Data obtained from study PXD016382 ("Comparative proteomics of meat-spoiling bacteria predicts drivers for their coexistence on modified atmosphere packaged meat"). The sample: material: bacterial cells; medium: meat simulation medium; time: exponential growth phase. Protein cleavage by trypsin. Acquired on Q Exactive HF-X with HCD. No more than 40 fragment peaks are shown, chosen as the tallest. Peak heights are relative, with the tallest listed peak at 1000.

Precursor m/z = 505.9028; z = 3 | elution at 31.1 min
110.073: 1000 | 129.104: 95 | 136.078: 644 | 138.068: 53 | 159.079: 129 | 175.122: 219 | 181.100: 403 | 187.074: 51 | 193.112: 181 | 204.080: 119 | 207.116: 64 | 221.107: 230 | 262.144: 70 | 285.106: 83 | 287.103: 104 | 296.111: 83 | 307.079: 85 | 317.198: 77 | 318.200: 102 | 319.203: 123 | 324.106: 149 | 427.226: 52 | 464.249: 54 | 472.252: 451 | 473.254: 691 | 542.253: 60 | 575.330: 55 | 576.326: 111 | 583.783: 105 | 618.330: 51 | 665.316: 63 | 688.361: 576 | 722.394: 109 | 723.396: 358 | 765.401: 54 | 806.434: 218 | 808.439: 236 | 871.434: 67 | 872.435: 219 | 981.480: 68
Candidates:
1) DAYGQSEFGEKER (confidence 99%)
Formula: C64H94N18O25
Monoisotopic mass: 1514.6638 Da
Share of listed intensity explained: 18%
Bonds covered: 6 of 12
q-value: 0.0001
Protein: Arginine--tRNA ligase (argS, A0A2X0RJB0)
Protein positions: 112-124
Species: Brochothrix thermosphacta
Neutral mass: 1514.687 Da
Fragment assignments: 136.078 -> immonium Y; 175.122 -> y1; 159.079 -> a2; 583.783 -> y10^2; 981.480 -> y8; 665.316 -> y11^2; 765.401 -> y6; 618.330 -> y5; 187.074 -> b2